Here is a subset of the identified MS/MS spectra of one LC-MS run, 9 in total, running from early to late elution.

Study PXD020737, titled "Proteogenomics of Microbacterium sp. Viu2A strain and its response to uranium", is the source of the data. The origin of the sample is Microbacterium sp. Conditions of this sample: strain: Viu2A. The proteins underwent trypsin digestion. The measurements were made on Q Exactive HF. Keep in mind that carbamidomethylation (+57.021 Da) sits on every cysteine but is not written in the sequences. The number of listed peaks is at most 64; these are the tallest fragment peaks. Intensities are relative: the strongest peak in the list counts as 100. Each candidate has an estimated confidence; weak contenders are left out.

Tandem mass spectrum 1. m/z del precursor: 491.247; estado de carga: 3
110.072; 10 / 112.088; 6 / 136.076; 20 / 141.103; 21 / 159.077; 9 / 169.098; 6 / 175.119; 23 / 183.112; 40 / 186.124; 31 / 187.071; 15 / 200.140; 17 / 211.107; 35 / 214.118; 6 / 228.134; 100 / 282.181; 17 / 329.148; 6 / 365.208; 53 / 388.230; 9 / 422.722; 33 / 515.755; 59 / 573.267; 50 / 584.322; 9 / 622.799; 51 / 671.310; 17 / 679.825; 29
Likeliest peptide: INVDADDQGRGVGR
ID confidence: almost certain
Interpreted peaks:
* 175.119 = y1
* 388.230 = y4
* 365.208 = y7(2+)
* 422.722 = y8(2+)
* 515.755 = y10(2+)
* 573.267 = y11(2+)
* 622.799 = y12(2+)
* 679.825 = y13(2+)
* 228.134 = b2
* 584.322 = y6-17
* 671.310 = y13-17(2+)
* 211.107 = b2-17
* 200.140 = a2
* 159.077 = DA-28 internal
* 186.124 = NV-28 internal
* 187.071 = DA internal
* 214.118 = NV internal
* 329.148 = NVD internal
* 112.088 = imm R-17

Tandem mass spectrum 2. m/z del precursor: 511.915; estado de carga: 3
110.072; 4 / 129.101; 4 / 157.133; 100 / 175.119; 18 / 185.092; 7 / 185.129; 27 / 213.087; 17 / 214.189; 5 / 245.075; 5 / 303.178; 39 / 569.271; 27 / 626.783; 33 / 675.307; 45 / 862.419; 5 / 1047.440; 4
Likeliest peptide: ALPDEEGARYEQR
ID confidence: highly likely
Interpreted peaks:
* 175.119 = y1
* 303.178 = y2
* 569.271 = y9(2+)
* 626.783 = y10(2+)
* 675.307 = y11(2+)
* 185.129 = b2
* 862.419 = y7-17
* 157.133 = a2
* 185.092 = PD-28 internal
* 213.087 = PD internal
* 245.075 = DE internal

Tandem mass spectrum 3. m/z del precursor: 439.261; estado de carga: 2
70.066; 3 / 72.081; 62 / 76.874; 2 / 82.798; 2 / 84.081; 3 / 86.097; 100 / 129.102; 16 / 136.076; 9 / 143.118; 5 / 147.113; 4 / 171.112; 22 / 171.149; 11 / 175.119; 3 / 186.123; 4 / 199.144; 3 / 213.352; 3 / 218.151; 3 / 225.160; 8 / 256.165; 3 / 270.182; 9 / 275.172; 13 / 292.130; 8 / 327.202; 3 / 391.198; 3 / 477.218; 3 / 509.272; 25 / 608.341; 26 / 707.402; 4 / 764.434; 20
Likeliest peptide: LGVVAYGAK
ID confidence: almost certain
Interpreted peaks:
* 147.113 = y1
* 218.151 = y2
* 275.172 = y3
* 509.272 = y5
* 608.341 = y6
* 707.402 = y7
* 764.434 = y8
* 171.112 = b2
* 270.182 = b3
* 129.102 = y1-18
* 143.118 = a2
* 171.149 = VV-28 internal
* 199.144 = VV internal
* 256.165 = GVV internal
* 292.130 = AYG internal
* 327.202 = GVVA internal
* 391.198 = VAYG internal
* 72.081 = imm V
* 84.081 = imm K-17
* 86.097 = imm L/I
* 136.076 = imm Y

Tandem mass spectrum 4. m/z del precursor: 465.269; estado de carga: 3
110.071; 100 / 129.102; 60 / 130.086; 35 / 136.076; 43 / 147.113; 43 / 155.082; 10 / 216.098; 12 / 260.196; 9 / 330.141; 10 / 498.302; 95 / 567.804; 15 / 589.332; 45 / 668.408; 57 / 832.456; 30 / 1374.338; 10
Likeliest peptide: RLIDLGHSQNIK
ID confidence: highly likely
Interpreted peaks:
* 147.113 = y1
* 260.196 = y2
* 589.332 = y5
* 498.302 = b4
* 668.408 = b6
* 567.804 = b10(2+)
* 129.102 = y1-18
* 130.086 = y1-17
* 216.098 = SQ internal
* 330.141 = SQN internal
* 110.071 = imm H

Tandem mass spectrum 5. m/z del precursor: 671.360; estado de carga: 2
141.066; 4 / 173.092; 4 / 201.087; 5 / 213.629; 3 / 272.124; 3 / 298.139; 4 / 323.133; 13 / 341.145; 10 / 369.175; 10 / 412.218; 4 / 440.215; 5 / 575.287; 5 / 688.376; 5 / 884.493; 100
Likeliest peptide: EAASVPVIASGGAGR
ID confidence: highly likely
Interpreted peaks:
* 575.287 = y7
* 688.376 = y8
* 884.493 = y10
* 201.087 = b2
* 272.124 = b3
* 341.145 = b4-18
* 440.215 = b5-18
* 173.092 = a2

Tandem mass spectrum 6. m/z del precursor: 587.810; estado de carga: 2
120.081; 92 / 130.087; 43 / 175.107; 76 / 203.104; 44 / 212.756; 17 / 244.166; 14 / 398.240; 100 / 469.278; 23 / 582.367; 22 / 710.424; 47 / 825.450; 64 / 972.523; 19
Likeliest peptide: TTFDGAIAPGPK
ID confidence: almost certain
Interpreted peaks:
* 244.166 = y2
* 398.240 = y4
* 469.278 = y5
* 582.367 = y6
* 710.424 = y8
* 825.450 = y9
* 972.523 = y10
* 203.104 = b2
* 130.087 = y1-17
* 175.107 = a2
* 120.081 = imm F

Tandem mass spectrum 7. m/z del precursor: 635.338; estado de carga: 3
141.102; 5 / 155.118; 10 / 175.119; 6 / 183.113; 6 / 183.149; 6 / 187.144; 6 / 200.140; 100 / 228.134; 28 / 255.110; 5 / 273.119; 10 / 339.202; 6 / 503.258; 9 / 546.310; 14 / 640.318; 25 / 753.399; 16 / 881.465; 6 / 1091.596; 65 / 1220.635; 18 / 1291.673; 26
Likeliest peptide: NIGNTIAEPLQIHGVGDR
ID confidence: almost certain
Interpreted peaks:
* 175.119 = y1
* 503.258 = y5
* 640.318 = y6
* 753.399 = y7
* 881.465 = y8
* 1091.596 = y10
* 1220.635 = y11
* 1291.673 = y12
* 228.134 = b2
* 273.119 = y2-17
* 200.140 = a2
* 339.202 = PLQ internal

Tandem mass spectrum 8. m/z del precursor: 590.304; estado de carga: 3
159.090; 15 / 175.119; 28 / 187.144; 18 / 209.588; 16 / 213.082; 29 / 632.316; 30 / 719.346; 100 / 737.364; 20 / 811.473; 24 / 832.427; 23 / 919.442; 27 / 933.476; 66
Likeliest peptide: AEHIGQTVTLSGWVDR
ID confidence: highly likely
Interpreted peaks:
* 175.119 = y1
* 632.316 = y5
* 719.346 = y6
* 832.427 = y7
* 933.476 = y8
* 737.364 = b7
* 159.090 = imm W

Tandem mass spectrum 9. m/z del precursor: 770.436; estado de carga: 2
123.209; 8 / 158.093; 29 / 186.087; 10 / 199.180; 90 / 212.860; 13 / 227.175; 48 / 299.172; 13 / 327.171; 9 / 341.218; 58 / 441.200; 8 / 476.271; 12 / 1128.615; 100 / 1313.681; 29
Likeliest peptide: LINAPEDVLVESLK
ID confidence: highly likely
Interpreted peaks:
* 476.271 = y4
* 1128.615 = y10
* 227.175 = b2
* 341.218 = b3
* 199.180 = a2
* 158.093 = NA-28 internal
* 186.087 = NA internal
* 299.172 = INA internal
* 441.200 = PEDV internal